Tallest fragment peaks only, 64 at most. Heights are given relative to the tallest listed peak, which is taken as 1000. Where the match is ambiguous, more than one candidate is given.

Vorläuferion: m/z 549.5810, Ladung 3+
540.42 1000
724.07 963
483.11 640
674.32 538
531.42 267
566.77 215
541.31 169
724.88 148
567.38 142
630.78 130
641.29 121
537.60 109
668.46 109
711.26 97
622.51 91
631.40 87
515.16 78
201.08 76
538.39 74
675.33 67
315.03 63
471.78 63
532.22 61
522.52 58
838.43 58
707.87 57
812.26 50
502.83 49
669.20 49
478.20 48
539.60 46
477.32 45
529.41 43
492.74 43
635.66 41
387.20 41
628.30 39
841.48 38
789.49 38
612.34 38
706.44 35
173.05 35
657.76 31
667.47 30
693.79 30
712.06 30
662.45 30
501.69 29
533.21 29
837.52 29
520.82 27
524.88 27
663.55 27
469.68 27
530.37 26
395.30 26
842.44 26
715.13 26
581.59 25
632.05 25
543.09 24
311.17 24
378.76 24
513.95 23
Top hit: AEWQGGFDGAGMVHGK, probability 90%
PTMs: none | Monoisotopic mass: 1645.7307 Da | Precursor error: -5.8 ppm | Share of listed intensity explained: 33% | Backbone bonds with an ion: 4 of 15 | Protein match: CP-type G domain-containing protein (CHLRE_16g680944v5, A0A2K3CU15) | Residues: 659-674 | Organism: Chlamydomonas reinhardtii | Neutral mass: 1645.721 Da | Order not shown by the fragments: A1-E2, G5-A10, G11-K16
Assignments: 173.05 [a2], 201.08 [b2], 387.20 [b3], 483.11 [y14+++], 515.16 [b4], 566.77 [y12++], 628.30 [y6], 630.78 [y13++], 724.07 [y14++]

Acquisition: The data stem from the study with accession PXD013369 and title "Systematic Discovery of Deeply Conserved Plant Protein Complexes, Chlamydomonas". Organism: Chlamydomonas reinhardtii. Sample details: run type: fraction series; strain: UTEX 2337 (cell wall-less); material: whole cells; extract: nuclear extract (CelLytic PN kit); method: size exclusion fractionation (BioSep-SEC-s4000), Orbitrap Fusion; fraction: 34. The proteins had been digested by trypsin. Fragment m/z values are accurate only to about 0.5.